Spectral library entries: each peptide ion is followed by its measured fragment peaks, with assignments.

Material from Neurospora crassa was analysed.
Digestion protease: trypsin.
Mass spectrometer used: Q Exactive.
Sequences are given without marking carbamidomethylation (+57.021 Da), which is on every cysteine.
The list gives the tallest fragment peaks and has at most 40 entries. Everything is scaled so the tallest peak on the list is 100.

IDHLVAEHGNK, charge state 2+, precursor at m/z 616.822
110.072; 100 (imm H)
115.087; 6
129.103; 36 (y1-H2O+)
130.087; 8 (y1-NH3+)
136.062; 90
147.113; 12 (y1+)
156.077; 14
175.119; 14
195.088; 6 (HG internal)
223.156; 20 (HL-CO internal)
225.099; 6 (DH-CO internal)
226.119; 9
251.151; 24 (HL internal)
253.094; 27 (DH internal)
261.156; 14 (y2+)
281.089; 9
318.178; 21 (y3+)
330.062; 12
348.168; 30 (b3-H2O+)
366.178; 83 (b3+)
394.173; 6
437.219; 12
451.265; 8 (a4+)
455.237; 30 (y4+)
465.246; 6 (DHLV internal)
479.265; 14 (b4+)
494.244; 8
501.319; 12
502.769; 15 (y9++)
550.300; 9
578.326; 8 (b5+)
584.278; 10 (y5+)
608.278; 7
655.317; 27 (y6+)
715.389; 7
737.359; 7 (y7-NH3+)
754.386; 52 (y7+)
850.451; 6 (y8-NH3+)
867.472; 29 (y8+)
868.459; 7
Reliability: secure